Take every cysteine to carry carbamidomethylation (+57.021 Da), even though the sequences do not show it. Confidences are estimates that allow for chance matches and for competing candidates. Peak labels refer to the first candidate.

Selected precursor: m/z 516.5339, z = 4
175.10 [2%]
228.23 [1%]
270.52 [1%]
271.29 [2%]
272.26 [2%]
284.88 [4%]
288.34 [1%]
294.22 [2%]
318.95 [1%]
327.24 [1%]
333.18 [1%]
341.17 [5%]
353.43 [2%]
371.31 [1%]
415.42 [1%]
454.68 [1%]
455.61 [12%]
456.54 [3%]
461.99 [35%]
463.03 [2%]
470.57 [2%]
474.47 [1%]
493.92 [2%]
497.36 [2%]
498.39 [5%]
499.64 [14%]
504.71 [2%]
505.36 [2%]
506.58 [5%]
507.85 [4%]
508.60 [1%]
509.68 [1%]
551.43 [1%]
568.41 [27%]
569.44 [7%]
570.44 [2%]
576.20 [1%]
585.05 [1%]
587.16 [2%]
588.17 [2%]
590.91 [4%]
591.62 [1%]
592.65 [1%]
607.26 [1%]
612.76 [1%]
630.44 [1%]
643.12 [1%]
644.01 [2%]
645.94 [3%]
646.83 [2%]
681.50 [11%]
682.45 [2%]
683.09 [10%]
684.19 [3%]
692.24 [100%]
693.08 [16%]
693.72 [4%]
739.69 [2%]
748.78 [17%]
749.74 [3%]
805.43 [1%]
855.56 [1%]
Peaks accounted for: 284.88 [b5++] | 294.22 [y2] | 341.17 [b6++] | 455.61 [b4 or y11-H2O+++] | 461.99 [y11+++] | 499.64 [y12+++] | 568.41 [b5] | 569.44 [b5 13C] | 645.94 [y16+++] | 681.50 [b6] | 682.45 [b6 13C] | 683.09 [y11-H2O++] | 692.24 [y11++] | 748.78 [y12++]
Proposed sequence: KVQVILPIDHVCHTEFK (prob. 99%)
Modified residues: only the fixed ones
Bond coverage: 4 of 16
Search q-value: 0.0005

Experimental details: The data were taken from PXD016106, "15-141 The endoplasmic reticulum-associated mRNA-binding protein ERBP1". The sample was taken from Trypanosoma brucei. Sample details: material: bloodstream-form cells, affinity-purified protein complexes; extract: tandem affinity purification eluate. Protease for the digest: trypsin. MS/MS on LTQ Orbitrap, fragmentation by CID. Fragment masses are of low resolution, good to about 0.5 m/z.